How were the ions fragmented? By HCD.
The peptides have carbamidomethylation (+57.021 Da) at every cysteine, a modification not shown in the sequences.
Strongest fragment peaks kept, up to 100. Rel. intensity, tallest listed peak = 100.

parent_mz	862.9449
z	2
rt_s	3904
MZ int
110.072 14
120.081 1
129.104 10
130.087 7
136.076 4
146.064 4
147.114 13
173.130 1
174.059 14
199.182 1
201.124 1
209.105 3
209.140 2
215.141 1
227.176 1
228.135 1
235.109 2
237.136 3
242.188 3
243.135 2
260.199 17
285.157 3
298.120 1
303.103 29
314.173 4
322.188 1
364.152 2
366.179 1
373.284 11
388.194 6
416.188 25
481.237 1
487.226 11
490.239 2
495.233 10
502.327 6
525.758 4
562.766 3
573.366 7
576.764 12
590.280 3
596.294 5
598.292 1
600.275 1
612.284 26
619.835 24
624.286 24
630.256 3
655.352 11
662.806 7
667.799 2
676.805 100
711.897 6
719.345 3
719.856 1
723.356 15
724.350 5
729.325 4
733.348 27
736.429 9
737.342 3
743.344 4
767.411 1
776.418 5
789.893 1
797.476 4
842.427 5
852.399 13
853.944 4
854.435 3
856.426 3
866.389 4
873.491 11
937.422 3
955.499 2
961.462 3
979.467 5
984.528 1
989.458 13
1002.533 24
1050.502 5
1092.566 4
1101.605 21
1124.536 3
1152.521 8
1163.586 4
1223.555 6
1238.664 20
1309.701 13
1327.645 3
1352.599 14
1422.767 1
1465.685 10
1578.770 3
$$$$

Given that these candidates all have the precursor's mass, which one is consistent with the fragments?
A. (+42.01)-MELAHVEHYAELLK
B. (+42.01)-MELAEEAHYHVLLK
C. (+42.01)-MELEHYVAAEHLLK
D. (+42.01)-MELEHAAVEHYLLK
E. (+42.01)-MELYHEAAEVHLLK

A

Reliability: almost certain, 99%
Fragment matches: [(676.805, "b11^2+"), (303.103, "b2"), (733.348, "b12^2+"), (612.284, "b10^2+"), (416.188, "b3"), (624.286, "b5"), (619.835, "y10^2+"), (1002.533, "y8"), (1101.605, "y9"), (1238.664, "y10"), (260.199, "y2"), (723.356, "b6"), (1352.599, "b11"), (174.059, "b1"), (110.072, "imm. H"), (989.458, "b8"), (1309.701, "y11"), (852.399, "b7"), (147.114, "y1"), (576.764, "b9^2+"), (373.284, "y3"), (487.226, "b4"), (655.352, "y11^2+"), (873.491, "y7"), (495.233, "b8^2+"), (1465.685, "b12"), (129.104, "y1-H2O"), (736.429, "y6"), (1152.521, "b9"), (573.366, "y5"), (130.087, "y1-NH3"), (1223.555, "b10"), (502.327, "y4"), (711.897, "y12^2+"), (388.194, "a3"), (596.294, "a5"), (776.418, "y13^2+"), (853.944, "parent-H2O^2+"), (146.064, "a1"), (136.076, "imm. Y"), (314.173, "ELA internal"), (961.462, "a8"), (1578.770, "b13"), (237.136, "HV internal"), (854.435, "parent-NH3^2+"), (242.188, "y2-H2O"), (209.105, "AH internal"), (667.799, "b11-H2O^2+"), (243.135, "EL internal"), (364.152, "YAE internal"), (209.140, "HV-CO internal"), (235.109, "YA internal"), (227.176, "LL internal"), (199.182, "LL-CO internal"), (767.411, "y13-H2O^2+"), (215.141, "EL-CO internal"), (322.188, "LAH internal"), (366.179, "HVE internal"), (789.893, "b13^2+"), (984.528, "y8-H2O")]